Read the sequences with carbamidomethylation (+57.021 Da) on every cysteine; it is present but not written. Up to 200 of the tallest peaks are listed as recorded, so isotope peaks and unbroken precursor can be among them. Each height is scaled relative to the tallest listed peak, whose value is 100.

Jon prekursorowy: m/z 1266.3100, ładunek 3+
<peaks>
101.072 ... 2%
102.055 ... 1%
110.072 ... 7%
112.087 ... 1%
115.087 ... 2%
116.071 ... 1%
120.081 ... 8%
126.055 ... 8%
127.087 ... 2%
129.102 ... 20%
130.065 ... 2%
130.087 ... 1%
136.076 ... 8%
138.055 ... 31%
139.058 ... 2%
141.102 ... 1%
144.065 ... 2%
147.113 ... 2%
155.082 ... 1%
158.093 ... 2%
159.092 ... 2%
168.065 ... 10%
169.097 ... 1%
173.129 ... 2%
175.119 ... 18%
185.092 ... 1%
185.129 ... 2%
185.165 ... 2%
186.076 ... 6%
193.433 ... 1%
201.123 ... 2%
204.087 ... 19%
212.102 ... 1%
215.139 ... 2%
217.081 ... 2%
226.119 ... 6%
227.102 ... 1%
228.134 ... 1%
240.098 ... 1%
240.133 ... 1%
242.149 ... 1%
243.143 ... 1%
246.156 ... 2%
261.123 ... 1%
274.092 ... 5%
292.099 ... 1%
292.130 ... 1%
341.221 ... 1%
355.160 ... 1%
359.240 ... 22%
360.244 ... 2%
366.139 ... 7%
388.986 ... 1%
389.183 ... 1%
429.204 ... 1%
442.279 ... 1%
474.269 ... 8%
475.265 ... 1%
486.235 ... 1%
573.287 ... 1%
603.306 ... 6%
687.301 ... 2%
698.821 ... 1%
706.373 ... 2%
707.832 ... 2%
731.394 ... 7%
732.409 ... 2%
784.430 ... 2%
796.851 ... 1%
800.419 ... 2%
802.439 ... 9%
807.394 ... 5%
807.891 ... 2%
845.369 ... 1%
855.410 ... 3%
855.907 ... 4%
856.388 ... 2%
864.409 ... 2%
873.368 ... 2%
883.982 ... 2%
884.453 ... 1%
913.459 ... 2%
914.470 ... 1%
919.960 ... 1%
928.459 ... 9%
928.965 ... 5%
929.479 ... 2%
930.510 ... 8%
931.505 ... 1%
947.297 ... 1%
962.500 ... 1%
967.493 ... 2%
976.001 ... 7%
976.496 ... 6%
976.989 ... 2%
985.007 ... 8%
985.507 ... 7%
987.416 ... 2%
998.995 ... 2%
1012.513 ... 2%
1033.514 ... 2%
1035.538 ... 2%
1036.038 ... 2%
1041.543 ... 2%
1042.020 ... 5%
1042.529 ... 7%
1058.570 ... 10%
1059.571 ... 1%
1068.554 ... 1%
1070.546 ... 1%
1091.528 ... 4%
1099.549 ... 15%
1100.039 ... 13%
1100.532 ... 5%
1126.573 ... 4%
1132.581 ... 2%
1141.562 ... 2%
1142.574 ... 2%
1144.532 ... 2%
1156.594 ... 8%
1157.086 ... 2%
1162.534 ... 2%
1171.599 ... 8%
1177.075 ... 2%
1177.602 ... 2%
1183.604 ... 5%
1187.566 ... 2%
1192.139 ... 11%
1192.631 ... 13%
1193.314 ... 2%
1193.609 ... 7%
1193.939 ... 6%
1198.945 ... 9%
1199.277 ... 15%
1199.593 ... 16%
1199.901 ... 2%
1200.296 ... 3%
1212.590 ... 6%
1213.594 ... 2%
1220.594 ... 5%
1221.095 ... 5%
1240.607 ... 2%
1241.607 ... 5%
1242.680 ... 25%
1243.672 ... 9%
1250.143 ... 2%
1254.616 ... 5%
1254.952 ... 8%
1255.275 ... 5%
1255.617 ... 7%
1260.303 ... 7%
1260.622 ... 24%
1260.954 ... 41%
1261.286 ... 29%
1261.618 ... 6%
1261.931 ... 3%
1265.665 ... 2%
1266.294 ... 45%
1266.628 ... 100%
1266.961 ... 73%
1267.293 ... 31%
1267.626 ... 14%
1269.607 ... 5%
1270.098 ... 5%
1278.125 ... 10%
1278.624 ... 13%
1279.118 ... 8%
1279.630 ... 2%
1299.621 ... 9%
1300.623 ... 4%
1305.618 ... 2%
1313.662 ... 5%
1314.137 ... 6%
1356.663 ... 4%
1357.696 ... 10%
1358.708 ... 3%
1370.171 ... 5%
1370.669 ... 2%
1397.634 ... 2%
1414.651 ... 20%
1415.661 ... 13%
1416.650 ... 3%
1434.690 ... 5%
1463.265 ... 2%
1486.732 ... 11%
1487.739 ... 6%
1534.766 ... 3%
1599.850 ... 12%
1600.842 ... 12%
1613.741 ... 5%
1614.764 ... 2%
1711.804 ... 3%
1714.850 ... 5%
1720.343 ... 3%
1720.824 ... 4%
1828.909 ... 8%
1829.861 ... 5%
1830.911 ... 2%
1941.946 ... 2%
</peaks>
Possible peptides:
1) SDAEQRGENALKDAKNKLNDLEDALQQAKEDLAR (firm, 99%)
Mods: none
Elemental formula: C156H262N50O60
Monoisotopic mass: 3795.8987 Da
Intensity explained: 48%
Cleavages seen: 26 of 33
Neutral mass: 3795.908 Da
Fragment ions:
101.072: Q immonium
102.055: E immonium
112.087: R-NH3 immonium
158.093: y1-NH3
175.119: y1
185.129: int. AL
228.134: int. LN
242.149: int. LQ
243.143: int. KN
246.156: y2
359.240: y3
360.244: y3 M+1
442.279: int. AKNK
474.269: y4
603.306: y5
687.301: b6
698.821: b13-H2O^2+
707.832: b13^2+
731.394: y6
784.430: y7-H2O
800.419: y14^2+
802.439: y7
807.394: b15^2+
807.891: b15^2+ M+1
845.369: a8
855.410: b16-H2O^2+
855.907: b16-NH3^2+
864.409: b16^2+
873.368: b8
913.459: y8-NH3
914.470: y8-NH3 M+1
919.960: b17-NH3^2+
928.459: b17^2+
928.965: b17^2+ M+1
930.510: y8
931.505: y8 M+1
962.500: y17-H2O^2+
976.001: b18-H2O^2+
976.496: b18-H2O^2+ M+1
976.989: b18-H2O^2+ M+2
985.007: b18^2+
985.507: b18^2+ M+1
987.416: b9
1033.514: b19-NH3^2+
1035.538: y18^2+
1036.038: y18^2+ M+1
1041.543: y9-NH3
1042.020: b19^2+
1042.529: b19^2+ M+1
1058.570: y9
1059.571: y9 M+1
1099.549: b20^2+
1156.594: y20^2+
1157.086: y20^2+ M+1
1183.604: y21-NH3^2+
1192.139: y21^2+
1192.631: y21^2+ M+1
1198.945: y32^3+
1199.277: y32^3+ M+1
1220.594: b22^2+
1221.095: b22^2+ M+1
1242.680: y11
1260.303: precursor-H2O^3+
1260.622: precursor-NH3^3+
1260.954: precursor-NH3^3+ M+1
1261.286: precursor-NH3^3+ M+2
1261.618: precursor-NH3^3+ M+3
1269.607: b23-NH3^2+
1270.098: b23-NH3^2+ M+1
1278.125: b23^2+
1278.624: b23^2+ M+1
1279.118: b23^2+ M+2
1279.630: b23^2+ M+3
1299.621: b12
1300.623: b12 M+1
1313.662: b24^2+
1357.696: y12
1358.708: y12 M+1
1370.171: b25^2+
1370.669: b25^2+ M+1
1397.634: b13-NH3
1414.651: b13
1415.661: b13 M+1
1486.732: y13
1487.739: y13 M+1
1599.850: y14
1600.842: y14 M+1
1714.850: y15
1828.909: y16
1941.946: y17

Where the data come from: Origin (species): Homo sapiens. Peptide fragmentation: HCD.